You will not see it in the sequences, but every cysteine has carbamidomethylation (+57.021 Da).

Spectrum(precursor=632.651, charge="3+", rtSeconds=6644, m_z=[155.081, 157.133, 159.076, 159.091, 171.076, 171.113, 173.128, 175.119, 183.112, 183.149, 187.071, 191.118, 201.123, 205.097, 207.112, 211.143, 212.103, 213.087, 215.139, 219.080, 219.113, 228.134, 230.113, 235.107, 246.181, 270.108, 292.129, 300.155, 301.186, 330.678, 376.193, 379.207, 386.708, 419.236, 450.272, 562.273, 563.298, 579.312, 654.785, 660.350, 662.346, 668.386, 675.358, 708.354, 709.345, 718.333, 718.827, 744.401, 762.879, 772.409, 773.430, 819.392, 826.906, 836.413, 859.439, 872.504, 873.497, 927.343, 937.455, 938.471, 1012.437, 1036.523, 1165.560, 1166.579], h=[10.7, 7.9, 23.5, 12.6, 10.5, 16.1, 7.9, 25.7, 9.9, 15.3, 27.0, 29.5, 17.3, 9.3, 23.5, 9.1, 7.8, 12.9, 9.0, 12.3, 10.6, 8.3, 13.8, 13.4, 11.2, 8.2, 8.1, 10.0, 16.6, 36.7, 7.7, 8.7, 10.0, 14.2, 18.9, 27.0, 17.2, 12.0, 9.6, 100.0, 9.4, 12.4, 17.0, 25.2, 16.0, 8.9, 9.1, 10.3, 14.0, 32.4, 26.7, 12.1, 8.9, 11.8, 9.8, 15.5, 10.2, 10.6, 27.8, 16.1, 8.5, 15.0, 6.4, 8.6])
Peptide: GEFGGLGIEVTQEEGFVK (99%)
Mods: none | Monoisotopic mass: 1894.9313 Da | Bond coverage: 9 of 17 | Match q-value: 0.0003 | Taxon: Ruegeria pomeroyi | Neutral mass: 1894.931 Da | Residues the ladder does not order: G1-E2, F3-I8, G15-F16, V17-K18
Interpreted peaks: y2 at 246.181 | y4 at 450.272 | y5 at 579.312 | y6 at 708.354 | y7 at 836.413 | y8 at 937.455 | y9 at 1036.523 | y10 at 1165.560 | b2 at 187.071 | y7-17 at 819.392 | y14-18^2 at 744.401 | a2 at 159.076 | int. GGL at 228.134 | int. GIE at 300.155

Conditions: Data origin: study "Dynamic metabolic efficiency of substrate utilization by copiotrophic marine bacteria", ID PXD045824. The study's record names Alteromonas macleodii and Ruegeria pomeroyi DSS-3. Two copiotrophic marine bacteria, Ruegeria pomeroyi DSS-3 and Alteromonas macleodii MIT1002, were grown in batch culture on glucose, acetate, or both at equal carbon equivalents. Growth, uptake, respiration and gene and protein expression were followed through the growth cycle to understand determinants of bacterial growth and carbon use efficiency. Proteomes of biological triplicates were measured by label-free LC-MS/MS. Conditions of this sample: strain: DSS-3; material: cells; medium: acetate. The proteins underwent trypsin digestion. MS instrument: Orbitrap Fusion.